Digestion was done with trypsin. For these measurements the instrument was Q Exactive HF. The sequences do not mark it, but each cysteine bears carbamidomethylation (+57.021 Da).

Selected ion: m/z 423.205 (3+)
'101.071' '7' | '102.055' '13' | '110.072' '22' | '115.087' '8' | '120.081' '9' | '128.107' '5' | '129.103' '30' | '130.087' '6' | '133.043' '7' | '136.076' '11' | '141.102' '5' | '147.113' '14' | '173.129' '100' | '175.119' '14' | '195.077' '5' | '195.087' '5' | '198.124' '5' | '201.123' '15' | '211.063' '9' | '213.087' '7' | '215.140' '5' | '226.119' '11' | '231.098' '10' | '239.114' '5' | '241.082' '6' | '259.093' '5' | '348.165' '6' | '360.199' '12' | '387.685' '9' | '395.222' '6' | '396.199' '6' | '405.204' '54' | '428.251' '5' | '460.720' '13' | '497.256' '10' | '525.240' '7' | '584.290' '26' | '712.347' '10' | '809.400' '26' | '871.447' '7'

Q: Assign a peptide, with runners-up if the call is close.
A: SLEEPQSHANR
ID confidence: 99%

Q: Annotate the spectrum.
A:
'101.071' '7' imm(Q) | '102.055' '13' imm(E) | '110.072' '22' imm(H) | '115.087' '8' ? | '120.081' '9' ? | '128.107' '5' ? | '129.103' '30' ? | '130.087' '6' ? | '133.043' '7' ? | '136.076' '11' ? | '141.102' '5' ? | '147.113' '14' ? | '173.129' '100' a_2 | '175.119' '14' y_1 | '195.077' '5' ? | '195.087' '5' ? | '198.124' '5' int PQ-28 | '201.123' '15' b_2 | '211.063' '9' ? | '213.087' '7' ? | '215.140' '5' ? | '226.119' '11' int PQ | '231.098' '10' int EE-28 | '239.114' '5' ? | '241.082' '6' int EE-18 | '259.093' '5' int EE | '348.165' '6' y_6-17^2 | '360.199' '12' y_3 | '387.685' '9' ? | '395.222' '6' ? | '396.199' '6' y_7-18^2 | '405.204' '54' y_7^2 | '428.251' '5' ? | '460.720' '13' y_8-18^2 | '497.256' '10' y_4 | '525.240' '7' y_9-18^2 | '584.290' '26' y_5 | '712.347' '10' y_6 | '809.400' '26' y_7 | '871.447' '7' ?

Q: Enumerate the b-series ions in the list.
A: b2.

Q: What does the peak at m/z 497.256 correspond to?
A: The ion y_4 accounts for m/z 497.256: the last 4 residues (HANR), charge 1+.

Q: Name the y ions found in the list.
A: y1, y3, y4, y5, y6 and y7.